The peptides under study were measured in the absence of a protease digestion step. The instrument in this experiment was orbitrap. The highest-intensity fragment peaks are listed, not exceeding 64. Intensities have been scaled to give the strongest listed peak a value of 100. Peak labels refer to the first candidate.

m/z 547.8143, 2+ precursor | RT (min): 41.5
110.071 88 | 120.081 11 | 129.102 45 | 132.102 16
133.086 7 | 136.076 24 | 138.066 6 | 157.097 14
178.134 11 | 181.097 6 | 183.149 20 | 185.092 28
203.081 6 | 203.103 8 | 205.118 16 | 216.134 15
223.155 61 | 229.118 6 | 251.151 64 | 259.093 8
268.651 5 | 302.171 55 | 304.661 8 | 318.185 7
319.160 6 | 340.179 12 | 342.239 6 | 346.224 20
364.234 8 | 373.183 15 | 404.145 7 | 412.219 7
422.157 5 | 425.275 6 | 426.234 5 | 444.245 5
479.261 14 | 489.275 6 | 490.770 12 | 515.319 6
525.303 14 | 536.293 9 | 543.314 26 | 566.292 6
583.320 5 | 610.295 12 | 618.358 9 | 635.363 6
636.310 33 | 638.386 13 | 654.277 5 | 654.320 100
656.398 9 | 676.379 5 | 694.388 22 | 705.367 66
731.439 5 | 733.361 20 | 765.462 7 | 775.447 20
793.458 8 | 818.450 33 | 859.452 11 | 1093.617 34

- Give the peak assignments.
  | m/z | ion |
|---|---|
| 110.071 | immonium H |
| 205.118 | y(2) |
| 223.155 | a(2) |
| 251.151 | b(2) |
| 302.171 | y(3) |
| 346.224 | b(3)-H2O |
| 364.234 | b(3) |
| 444.245 | int. LDSK |
| 479.261 | b(4) |
| 489.275 | b(9)++ |
| 566.292 | b(5) |
| 676.379 | b(6)-H2O |
| 694.388 | b(6) |
| 765.462 | a(7) |
| 775.447 | b(7)-H2O |
| 793.458 | b(7) |

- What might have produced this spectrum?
  HLLDSKVPSV
Estimated confidence: 0.99
Next best: none in contention

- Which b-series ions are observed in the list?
  b2, b3, b4, b5, b6, b7 and b9.